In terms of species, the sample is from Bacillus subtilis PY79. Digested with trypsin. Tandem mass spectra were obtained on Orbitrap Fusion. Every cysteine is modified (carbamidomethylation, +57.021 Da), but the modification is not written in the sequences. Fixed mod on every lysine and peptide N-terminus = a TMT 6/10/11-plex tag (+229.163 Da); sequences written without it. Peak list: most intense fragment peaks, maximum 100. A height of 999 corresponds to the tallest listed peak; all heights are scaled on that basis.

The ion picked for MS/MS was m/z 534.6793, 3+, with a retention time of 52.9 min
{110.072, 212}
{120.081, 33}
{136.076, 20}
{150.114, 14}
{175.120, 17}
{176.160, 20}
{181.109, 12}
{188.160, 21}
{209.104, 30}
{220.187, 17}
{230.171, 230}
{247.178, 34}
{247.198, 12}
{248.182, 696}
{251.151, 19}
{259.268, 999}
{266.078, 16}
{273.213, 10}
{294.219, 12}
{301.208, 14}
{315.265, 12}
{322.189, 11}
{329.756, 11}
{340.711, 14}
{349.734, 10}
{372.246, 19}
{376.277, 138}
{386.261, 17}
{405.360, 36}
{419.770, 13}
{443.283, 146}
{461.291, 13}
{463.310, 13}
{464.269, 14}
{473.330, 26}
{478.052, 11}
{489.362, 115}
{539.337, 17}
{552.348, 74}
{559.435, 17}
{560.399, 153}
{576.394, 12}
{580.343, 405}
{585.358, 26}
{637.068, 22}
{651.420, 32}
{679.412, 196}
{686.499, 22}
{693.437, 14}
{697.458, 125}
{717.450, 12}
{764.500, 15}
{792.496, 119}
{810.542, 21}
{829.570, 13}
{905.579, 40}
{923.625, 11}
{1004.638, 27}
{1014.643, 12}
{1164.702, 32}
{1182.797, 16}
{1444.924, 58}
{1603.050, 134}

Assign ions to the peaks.
580.343: b_4 | 230.171: cleaved tag | 110.072: imm H | 679.412: b_5 | 560.399: y_3 | 443.283: b_3 | 376.277: y_1 | 697.458: y_4 | 792.496: b_6 | 489.362: y_2 | 552.348: a_4 | 905.579: b_7 | 651.420: y_10²⁺ | 810.542: y_5 | 372.246: b_2 | 764.500: a_6 | 301.208: b_1 | 322.189: int. LHA | 923.625: y_6 | 273.213: a_1

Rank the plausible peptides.
AAAHVLLHALK (confidence 0.99)

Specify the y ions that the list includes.
y1, y2, y3, y4, y5, y6 and y10.

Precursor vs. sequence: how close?
The theoretical m/z is 534.6800, which gives an error of -1.4 ppm.

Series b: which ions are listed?
b1, b2, b3, b4, b5, b6 and b7.

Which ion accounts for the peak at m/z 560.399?
m/z 560.399 is assigned as y_3, that is, the last 3 residues (ALK), charge 1+.